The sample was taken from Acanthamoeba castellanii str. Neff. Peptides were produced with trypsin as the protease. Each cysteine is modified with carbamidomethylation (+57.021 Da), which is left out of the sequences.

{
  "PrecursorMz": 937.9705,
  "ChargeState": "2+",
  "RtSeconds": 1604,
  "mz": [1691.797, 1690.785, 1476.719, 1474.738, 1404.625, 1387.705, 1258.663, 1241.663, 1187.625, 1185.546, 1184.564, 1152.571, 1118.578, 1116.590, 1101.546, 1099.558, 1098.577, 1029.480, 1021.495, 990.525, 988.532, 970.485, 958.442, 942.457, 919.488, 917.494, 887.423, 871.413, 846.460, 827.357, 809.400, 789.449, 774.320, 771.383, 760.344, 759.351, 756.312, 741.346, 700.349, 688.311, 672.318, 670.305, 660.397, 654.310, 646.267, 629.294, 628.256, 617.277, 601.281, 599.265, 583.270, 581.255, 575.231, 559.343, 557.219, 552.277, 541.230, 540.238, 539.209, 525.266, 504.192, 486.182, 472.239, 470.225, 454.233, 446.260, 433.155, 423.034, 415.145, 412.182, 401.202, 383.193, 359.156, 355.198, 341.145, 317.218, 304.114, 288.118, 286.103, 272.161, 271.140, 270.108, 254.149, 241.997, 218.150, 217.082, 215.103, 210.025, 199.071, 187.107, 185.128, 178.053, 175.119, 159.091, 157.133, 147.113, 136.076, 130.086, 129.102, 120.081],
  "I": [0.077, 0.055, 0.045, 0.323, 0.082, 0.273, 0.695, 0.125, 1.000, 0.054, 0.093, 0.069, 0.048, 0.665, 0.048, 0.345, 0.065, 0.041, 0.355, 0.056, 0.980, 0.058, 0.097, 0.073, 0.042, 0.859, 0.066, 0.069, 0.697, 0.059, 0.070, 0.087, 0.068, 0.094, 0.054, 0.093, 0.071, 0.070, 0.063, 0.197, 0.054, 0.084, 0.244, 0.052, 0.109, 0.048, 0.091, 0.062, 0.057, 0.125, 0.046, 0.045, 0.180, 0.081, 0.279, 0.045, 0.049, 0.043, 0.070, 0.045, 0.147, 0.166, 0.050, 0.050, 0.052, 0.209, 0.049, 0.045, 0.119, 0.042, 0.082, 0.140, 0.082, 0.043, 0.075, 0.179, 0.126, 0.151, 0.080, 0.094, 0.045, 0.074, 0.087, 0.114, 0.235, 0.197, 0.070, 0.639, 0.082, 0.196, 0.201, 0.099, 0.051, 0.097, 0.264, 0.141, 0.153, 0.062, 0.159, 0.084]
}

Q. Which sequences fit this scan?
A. AISESEAAQAAGETLEVAK
Posterior probability: 99%
Alternatives: none found

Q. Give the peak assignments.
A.
y1: 147.11
y2: 218.15
y3: 317.22
y4: 446.26
y5: 559.34
y6: 660.40
y8: 846.46
y9: 917.49
y10: 988.53
y11: 1116.59
y12: 1187.63
y13: 1258.66
y14: 1387.71
y15: 1474.74
b2: 185.13
b3: 272.16
b4: 401.20
b6: 617.28
b7: 688.31
b8: 759.35
b10: 958.44
b11: 1029.48
y1-H2O: 129.10
y1-NH3: 130.09
y11-H2O: 1098.58
y11-NH3: 1099.56
b3-H2O: 254.15
b4-H2O: 383.19
b5-H2O: 470.23
b6-H2O: 599.27
b7-H2O: 670.31
b8-H2O: 741.35
a2: 157.13
int. SE-H2O: 199.07
int. SE: 217.08
int. SEA-H2O: 270.11
int. AAQ: 271.14
int. SES-H2O: 286.10
int. SEA: 288.12
int. SES: 304.11
int. SEAA: 359.16
int. SESE: 433.16

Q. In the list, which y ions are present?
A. y1, y2, y3, y4, y5, y6, y8, y9, y10, y11, y12, y13, y14 and y15.

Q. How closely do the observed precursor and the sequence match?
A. The expected m/z is 937.9707, making the error -0.2 ppm.

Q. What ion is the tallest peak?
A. You are looking at y12 at m/z 1187.625, which corresponds to the last 12 residues (AQAAGETLEVAK), charge 1+.

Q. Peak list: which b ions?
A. b2, b3, b4, b6, b7, b8, b10 and b11.